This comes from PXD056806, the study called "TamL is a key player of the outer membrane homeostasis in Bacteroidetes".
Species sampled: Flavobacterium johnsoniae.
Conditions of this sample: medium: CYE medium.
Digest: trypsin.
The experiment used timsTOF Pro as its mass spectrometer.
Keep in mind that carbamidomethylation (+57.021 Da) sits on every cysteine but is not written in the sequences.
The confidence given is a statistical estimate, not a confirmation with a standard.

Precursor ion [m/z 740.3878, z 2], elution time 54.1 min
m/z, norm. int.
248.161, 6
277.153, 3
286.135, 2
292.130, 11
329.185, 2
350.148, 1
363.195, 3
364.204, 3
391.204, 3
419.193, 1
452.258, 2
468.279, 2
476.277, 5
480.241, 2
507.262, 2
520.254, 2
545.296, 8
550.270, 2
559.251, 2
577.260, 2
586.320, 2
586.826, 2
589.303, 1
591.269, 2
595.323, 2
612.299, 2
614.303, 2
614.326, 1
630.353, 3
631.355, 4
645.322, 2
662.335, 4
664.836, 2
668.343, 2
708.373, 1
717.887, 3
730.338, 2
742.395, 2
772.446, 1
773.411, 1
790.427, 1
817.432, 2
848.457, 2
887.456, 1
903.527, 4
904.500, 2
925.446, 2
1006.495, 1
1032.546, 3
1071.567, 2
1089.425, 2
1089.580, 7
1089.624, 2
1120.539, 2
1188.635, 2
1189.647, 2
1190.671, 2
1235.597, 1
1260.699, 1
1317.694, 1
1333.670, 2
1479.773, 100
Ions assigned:
* 1479.773 = parent
* 292.130 = b3
* 545.296 = y10^2
* 1089.580 = y10
* 248.161 = y2
* 476.277 = y4
* 903.527 = y8
* 662.335 = y6
* 1032.546 = y9
* 630.353 = y12^2
* 391.204 = b4
* 586.826 = y11-NH3^2 13C
* 1188.635 = y11
* 1189.647 = y11 13C
* 452.258 = y8^2
* 645.322 = y6-NH3
* 559.251 = b6-H2O
* 586.320 = y11-NH3^2
* 1071.567 = y10-H2O
* 577.260 = b6
* 1333.670 = b13
* 790.427 = y7
* 773.411 = y7-NH3
Top candidate: GYAVGEIKGEDLTK 50%; GYAVGELKGEDLTK 50%
I/L variants: identical fragment masses.
Measured neutral mass: 1478.761 Da